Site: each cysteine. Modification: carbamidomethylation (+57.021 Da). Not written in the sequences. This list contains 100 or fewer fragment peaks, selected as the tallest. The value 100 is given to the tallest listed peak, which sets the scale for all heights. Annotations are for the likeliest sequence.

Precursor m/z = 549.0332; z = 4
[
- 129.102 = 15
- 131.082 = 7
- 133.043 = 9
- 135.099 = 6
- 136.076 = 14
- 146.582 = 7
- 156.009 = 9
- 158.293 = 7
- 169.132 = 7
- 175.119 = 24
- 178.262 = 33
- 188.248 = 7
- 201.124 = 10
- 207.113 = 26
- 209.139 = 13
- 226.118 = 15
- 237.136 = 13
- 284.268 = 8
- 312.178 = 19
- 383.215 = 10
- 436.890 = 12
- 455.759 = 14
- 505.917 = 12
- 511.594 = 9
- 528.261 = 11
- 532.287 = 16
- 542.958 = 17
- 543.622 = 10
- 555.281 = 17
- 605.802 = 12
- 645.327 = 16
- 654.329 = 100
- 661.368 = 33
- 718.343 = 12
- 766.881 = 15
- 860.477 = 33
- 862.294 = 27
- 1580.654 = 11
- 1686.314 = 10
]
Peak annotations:
175.119: y1+ +R
312.178: y2+ +H
383.215: y6++
555.281: y9++ +QTD
605.802: y10++ +T
654.329: y11++ +P
718.343: y12++ +Q
766.881: y13++ +P
511.594: y13+++
661.368: b6+
645.327: y11-H2O++
226.118: internal PQ
Peptide call: APEHIIPQPTQTDRAPEHR (very likely)
PTMs: none
Chemical formula: C94H149N31O30
Theoretical neutral mass: 2192.1087 Da
Mass error: -2.3 ppm
Matched intensity: 43%
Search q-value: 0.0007
Source protein: Microtubule-associated protein 1A (Map1a, Q9QYR6)
Protein's organism: Mus musculus
Observed mass: 2192.104 Da
Residues the ladder does not order: A1-I6, Q11-D13, R14-E17

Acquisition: The biological source of the sample is Mus musculus. Sample conditions: material: brain; time: adult; extract: 80S ribosome (monosome) proteins. The protein sample was treated with trypsin for digestion. Fragmentation by HCD; spectra measured on Orbitrap Fusion Lumos.